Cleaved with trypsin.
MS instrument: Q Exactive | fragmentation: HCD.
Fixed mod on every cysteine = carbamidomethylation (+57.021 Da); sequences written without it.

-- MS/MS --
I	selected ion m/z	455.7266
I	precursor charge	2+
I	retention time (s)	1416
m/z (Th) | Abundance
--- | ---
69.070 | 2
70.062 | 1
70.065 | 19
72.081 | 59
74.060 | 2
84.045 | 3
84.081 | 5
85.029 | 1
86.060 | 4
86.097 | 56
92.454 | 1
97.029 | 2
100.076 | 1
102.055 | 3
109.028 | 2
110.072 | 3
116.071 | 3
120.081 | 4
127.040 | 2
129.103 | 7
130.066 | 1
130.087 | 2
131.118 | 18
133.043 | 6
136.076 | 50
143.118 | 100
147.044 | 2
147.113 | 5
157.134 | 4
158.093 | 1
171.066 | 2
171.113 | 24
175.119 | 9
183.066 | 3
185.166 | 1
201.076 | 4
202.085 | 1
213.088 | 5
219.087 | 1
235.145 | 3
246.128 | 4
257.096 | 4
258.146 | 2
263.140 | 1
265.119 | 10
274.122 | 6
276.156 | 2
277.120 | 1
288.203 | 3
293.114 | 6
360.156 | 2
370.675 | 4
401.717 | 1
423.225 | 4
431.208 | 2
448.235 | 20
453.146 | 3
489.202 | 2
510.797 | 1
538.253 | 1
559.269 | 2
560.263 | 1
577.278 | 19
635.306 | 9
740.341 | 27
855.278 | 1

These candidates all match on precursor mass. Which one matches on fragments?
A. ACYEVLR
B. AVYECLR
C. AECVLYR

AVYECLR (B). The number of matched b and y ions is 2 for A, 7 for B and 1 for C.

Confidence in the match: almost certain
Annotated peaks:
175.119: y1 +R
288.203: y2 +L
448.235: y3 +C
577.278: y4 +E
740.341: y5 +Y
370.675: y5^2
171.113: b2 +AV
158.093: y1-NH3
431.208: y3-NH3
559.269: y4-H2O
143.118: a2
235.145: internal VY-CO
246.128: internal CL-CO
263.140: internal VY
265.119: internal YE-CO
274.122: internal CL
293.114: internal YE
453.146: internal YEC
72.081: imm(V)
84.045: imm(E-H2O)
86.097: imm(L/I)
102.055: imm(E)
133.043: imm(C(cam))
136.076: imm(Y)